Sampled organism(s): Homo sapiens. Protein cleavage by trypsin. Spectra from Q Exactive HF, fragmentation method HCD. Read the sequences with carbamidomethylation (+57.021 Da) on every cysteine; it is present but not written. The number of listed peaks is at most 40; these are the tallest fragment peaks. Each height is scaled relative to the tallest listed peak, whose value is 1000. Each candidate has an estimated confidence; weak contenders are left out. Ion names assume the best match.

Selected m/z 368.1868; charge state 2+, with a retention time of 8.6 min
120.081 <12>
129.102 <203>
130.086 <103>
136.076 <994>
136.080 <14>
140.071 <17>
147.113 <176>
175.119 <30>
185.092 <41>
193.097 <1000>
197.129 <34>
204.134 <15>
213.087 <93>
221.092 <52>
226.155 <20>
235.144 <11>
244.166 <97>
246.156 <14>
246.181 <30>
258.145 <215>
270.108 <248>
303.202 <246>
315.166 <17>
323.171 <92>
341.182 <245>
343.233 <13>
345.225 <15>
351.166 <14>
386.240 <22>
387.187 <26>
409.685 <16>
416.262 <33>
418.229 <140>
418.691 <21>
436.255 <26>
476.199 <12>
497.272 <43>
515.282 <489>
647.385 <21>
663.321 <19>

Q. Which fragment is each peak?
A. 147.113 is y1; 246.181 is y2; 303.202 is y3; 418.229 is y4; 515.282 is y5; 258.145 is y5++; 221.092 is b2; 129.102 is y1-H2O; 130.086 is y1-NH3; 497.272 is y5-H2O; 193.097 is a2; 185.092 is int(PD-CO); 213.087 is int(PD); 270.108 is int(PDG); 136.076 is imm(Y)

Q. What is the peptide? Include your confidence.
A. GYPDGVK
Estimated probability: 99%

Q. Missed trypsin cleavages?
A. None present.

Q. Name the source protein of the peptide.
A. Transducin-like enhancer protein 6 (TLE6, Q9H808), residues 419 to 425.